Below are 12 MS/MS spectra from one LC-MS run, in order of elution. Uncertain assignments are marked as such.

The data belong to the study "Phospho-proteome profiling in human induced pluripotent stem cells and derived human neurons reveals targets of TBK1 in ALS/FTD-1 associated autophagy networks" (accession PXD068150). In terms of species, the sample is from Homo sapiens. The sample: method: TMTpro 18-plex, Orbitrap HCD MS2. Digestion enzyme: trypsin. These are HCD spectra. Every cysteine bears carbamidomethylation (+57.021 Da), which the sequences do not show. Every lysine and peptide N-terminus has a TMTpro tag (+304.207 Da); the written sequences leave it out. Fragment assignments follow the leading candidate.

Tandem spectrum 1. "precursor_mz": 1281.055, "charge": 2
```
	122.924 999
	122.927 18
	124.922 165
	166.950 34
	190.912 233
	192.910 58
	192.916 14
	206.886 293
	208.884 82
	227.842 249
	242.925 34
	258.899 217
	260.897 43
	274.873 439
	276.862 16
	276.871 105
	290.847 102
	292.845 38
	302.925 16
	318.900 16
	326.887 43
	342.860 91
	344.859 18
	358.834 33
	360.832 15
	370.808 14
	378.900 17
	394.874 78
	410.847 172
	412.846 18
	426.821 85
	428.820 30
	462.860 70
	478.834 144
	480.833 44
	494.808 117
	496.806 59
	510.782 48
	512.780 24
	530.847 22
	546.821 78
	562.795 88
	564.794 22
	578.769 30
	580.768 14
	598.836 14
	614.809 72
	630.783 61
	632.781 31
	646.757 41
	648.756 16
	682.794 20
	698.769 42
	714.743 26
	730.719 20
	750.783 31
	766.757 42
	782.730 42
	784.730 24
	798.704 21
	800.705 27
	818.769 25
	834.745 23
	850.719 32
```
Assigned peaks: none made
Assignment: none found

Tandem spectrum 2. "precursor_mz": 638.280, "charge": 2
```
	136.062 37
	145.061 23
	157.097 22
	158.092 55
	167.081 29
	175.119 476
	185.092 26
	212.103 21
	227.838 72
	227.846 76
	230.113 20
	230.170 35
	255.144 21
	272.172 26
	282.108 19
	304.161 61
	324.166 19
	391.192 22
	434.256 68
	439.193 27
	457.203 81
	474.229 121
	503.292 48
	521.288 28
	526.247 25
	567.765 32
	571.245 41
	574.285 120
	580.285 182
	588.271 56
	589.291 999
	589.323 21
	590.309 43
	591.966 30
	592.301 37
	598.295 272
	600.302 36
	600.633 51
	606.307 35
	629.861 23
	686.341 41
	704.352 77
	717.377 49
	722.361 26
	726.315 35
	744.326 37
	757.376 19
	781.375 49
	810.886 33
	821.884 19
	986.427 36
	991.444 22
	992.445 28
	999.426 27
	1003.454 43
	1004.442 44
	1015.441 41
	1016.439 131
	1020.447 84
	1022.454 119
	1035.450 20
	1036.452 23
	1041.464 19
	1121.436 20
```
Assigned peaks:
589.291 precursor-H3PO4²⁺
175.119 y1
474.229 y4
457.203 y4-NH3
704.352 b4-H3PO4
434.256 b1
588.271 y5
158.092 y1-NH3
1003.454 b7-H3PO4
590.309 b3-H3PO4
571.245 y5-NH3
744.326 y7-H3PO4
167.081 internal PS-H2O
521.288 b2
185.092 internal PS
157.097 internal PS-CO
212.103 internal NP
Assignment: ESS[+79.9663]NPSDR
Certainty: 0.90
Bond coverage: 5 of 7

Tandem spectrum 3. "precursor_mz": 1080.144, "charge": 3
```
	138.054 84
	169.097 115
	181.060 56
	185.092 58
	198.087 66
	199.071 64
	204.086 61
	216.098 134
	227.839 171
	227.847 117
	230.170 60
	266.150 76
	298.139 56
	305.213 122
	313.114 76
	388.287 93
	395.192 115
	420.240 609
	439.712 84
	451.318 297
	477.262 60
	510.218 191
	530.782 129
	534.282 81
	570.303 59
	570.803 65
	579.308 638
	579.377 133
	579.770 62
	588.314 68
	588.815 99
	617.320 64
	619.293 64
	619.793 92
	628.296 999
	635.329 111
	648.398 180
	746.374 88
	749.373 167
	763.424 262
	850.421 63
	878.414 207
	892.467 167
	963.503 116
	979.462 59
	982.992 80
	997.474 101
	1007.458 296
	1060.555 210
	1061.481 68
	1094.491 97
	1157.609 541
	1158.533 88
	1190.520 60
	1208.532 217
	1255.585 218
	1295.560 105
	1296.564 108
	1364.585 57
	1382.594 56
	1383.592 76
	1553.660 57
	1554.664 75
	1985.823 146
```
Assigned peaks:
628.296 y8²⁺
579.308 y8-H3PO4²⁺
1157.609 y8-H3PO4
451.318 y1
763.424 y4-H3PO4
1255.585 y8
1060.555 y7-H3PO4
510.218 internal PPAED
648.398 y3-H3PO4
892.467 y5-H3PO4
216.098 internal TN
579.377 y2
530.782 y7-H3PO4²⁺
305.213 intact tag
963.503 y6-H3PO4
395.192 internal PPAE
169.097 internal PA
619.793 y8-H2O²⁺ iso1
1158.533 y7
746.374 y3
266.150 internal PPA
1061.481 y6
198.087 internal TN-H2O
617.320 b4-NH3
619.293 y8-H2O²⁺
579.770 y7²⁺
1190.520 b9-NH3
1364.585 b11-NH3
298.139 internal PAE
Assignment: NGGTNEESNSSGNTNTDPPAEDS[+79.9663]QK
Certainty: 0.90
Bond coverage: 6 of 24

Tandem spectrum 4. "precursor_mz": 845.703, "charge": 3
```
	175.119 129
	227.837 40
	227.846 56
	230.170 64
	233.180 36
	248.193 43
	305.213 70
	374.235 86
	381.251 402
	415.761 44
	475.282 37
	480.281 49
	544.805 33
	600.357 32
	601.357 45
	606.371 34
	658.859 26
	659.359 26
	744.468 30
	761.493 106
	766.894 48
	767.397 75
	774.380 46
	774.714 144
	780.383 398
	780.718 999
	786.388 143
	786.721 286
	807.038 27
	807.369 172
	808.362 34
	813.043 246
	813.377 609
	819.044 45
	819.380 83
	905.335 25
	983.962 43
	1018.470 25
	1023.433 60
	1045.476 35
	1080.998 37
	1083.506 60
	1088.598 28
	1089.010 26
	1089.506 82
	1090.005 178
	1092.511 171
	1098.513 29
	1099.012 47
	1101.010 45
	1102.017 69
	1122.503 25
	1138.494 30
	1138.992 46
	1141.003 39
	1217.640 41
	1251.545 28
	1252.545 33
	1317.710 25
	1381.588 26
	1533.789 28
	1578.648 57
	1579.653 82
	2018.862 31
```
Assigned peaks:
813.377 precursor-H3PO4³⁺ iso1
381.251 y4²⁺
813.043 precursor-H3PO4³⁺
807.369 b5-H3PO4
175.119 y1
761.493 y4
767.397 y11-H3PO4²⁺ iso1
305.213 intact tag
1023.433 b7-H3PO4
480.281 y6-H3PO4²⁺
766.894 y11-H3PO4²⁺
415.761 y5-H3PO4²⁺
1217.640 y8-H3PO4
475.282 b2-H3PO4
544.805 y7-H3PO4²⁺
1252.545 b9-H3PO4 iso1
744.468 y4-NH3
1088.598 y7-H3PO4
1251.545 b9-H3PO4
659.359 y9-H3PO4²⁺ iso1
658.859 y9-H3PO4²⁺
1122.503 b8-H3PO4
905.335 b5
Assignment: S[+79.9663]TCGDSEVEEES[+79.9663]PGKR
Certainty: 0.85
Other candidates: ST[+79.9663]CGDSEVEEES[+79.9663]PGKR (confidence 0.10)
Bond coverage: 3 of 15

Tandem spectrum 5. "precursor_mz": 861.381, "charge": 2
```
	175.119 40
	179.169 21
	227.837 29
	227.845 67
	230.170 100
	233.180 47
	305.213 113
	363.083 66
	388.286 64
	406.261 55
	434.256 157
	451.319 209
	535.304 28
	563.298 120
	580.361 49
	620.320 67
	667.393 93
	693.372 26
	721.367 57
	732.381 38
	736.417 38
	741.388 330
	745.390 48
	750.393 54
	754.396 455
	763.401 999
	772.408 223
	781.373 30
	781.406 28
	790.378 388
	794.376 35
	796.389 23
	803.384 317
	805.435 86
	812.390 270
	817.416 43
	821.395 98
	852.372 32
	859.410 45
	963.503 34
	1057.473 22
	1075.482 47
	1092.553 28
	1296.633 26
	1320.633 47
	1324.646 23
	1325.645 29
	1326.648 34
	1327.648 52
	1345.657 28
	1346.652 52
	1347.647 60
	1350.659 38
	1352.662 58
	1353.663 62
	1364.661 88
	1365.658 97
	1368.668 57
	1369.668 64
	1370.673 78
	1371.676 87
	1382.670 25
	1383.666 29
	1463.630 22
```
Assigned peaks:
812.390 precursor-H3PO4²⁺
451.319 y1
434.256 b1
563.298 b2
305.213 intact tag
667.393 y3
620.320 b3
721.367 b4
406.261 a1
580.361 y2
736.417 y4-H3PO4
852.372 precursor-H2O²⁺
535.304 a2
693.372 a4
Assignment: EEGTS[+79.9663]S[+79.9663]SEK
Certainty: 0.85
Bond coverage: 7 of 8

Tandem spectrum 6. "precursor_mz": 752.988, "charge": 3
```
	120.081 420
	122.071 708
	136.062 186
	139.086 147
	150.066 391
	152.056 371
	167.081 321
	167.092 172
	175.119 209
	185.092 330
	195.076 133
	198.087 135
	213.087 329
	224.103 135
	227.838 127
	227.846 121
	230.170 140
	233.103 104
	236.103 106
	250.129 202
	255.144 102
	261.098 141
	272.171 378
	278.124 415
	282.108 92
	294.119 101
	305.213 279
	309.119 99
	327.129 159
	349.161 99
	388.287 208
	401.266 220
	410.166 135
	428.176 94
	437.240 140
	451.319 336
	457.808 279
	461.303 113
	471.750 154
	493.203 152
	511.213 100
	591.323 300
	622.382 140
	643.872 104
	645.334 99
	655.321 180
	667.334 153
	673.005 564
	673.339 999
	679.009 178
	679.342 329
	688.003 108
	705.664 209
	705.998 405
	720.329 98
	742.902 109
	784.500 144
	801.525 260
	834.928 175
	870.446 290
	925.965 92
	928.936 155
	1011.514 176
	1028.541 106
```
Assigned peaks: none made
Assignment: no confident match

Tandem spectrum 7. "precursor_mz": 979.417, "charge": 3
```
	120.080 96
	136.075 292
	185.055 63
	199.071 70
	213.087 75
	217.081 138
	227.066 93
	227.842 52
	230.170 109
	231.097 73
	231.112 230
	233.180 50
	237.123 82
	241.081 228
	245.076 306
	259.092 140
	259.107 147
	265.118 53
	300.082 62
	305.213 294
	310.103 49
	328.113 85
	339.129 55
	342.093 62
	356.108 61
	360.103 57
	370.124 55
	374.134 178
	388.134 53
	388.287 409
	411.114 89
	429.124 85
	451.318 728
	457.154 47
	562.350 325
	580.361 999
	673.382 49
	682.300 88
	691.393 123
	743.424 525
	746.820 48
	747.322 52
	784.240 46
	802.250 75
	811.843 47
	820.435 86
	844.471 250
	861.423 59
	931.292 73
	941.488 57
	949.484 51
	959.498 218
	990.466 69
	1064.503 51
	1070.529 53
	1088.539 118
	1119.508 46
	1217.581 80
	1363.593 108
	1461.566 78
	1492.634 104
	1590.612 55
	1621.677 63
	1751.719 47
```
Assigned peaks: none made
Assignment: no reliable match

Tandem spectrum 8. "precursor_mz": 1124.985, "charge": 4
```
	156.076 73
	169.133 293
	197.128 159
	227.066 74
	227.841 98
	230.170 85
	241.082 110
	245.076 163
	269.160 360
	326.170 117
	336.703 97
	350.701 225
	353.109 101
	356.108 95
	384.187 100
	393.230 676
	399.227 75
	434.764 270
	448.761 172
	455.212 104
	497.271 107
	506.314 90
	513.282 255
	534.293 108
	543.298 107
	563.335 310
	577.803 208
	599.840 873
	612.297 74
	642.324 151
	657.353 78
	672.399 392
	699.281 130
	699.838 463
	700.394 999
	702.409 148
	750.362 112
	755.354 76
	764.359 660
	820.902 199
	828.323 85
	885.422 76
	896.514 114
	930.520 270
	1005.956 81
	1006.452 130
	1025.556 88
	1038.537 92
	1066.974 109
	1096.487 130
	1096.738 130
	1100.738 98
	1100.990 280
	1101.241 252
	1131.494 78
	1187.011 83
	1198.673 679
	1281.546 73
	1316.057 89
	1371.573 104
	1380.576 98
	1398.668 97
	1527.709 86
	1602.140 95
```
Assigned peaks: none made
Assignment: none found

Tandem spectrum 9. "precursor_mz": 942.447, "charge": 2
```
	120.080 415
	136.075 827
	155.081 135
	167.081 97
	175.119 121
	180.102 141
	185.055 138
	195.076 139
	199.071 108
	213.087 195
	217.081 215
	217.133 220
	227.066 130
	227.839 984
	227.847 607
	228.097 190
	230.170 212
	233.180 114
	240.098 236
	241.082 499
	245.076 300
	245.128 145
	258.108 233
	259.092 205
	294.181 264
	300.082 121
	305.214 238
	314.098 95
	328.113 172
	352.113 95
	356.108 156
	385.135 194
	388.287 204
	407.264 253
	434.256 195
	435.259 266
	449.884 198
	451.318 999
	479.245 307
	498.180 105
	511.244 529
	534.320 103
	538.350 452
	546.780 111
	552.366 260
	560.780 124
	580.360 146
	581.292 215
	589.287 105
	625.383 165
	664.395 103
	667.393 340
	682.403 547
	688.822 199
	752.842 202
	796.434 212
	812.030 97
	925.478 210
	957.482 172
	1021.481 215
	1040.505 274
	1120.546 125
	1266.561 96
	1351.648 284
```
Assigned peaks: none made
Assignment: not identified

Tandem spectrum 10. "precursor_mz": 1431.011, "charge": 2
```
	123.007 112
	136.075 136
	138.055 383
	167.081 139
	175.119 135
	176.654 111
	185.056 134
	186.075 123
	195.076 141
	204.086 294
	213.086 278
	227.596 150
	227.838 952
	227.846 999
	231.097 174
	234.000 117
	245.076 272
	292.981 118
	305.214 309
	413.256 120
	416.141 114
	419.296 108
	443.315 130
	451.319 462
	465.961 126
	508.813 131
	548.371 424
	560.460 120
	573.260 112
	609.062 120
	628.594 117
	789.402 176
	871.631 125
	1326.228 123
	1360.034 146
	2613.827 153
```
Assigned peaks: none made
Assignment: no reliable match

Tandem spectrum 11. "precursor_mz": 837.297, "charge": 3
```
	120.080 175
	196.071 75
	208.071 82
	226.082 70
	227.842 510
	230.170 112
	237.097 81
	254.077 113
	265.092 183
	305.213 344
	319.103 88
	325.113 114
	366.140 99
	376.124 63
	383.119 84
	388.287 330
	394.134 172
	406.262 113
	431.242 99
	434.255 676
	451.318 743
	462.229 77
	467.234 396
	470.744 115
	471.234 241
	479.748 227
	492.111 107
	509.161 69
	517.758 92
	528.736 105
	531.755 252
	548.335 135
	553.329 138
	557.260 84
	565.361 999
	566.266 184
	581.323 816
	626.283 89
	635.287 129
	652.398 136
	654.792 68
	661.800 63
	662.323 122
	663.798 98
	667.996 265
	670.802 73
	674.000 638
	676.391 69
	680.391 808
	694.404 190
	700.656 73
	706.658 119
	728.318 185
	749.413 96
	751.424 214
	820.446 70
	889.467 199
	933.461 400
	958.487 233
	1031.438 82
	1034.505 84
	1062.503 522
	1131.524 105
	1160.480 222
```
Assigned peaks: none made
Assignment: none found

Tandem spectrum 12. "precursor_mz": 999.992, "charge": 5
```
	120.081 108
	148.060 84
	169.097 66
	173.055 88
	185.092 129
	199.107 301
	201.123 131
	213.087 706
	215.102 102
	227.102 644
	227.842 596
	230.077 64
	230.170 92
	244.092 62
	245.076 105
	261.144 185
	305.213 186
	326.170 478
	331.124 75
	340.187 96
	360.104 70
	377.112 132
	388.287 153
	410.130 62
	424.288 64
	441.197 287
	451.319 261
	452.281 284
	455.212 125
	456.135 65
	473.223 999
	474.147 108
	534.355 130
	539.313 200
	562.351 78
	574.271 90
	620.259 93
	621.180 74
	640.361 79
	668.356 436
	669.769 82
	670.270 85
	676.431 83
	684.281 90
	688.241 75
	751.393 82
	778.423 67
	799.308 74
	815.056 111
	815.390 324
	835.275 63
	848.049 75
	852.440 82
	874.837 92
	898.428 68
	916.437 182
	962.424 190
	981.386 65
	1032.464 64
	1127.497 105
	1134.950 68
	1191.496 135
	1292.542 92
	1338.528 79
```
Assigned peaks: none made
Assignment: unidentified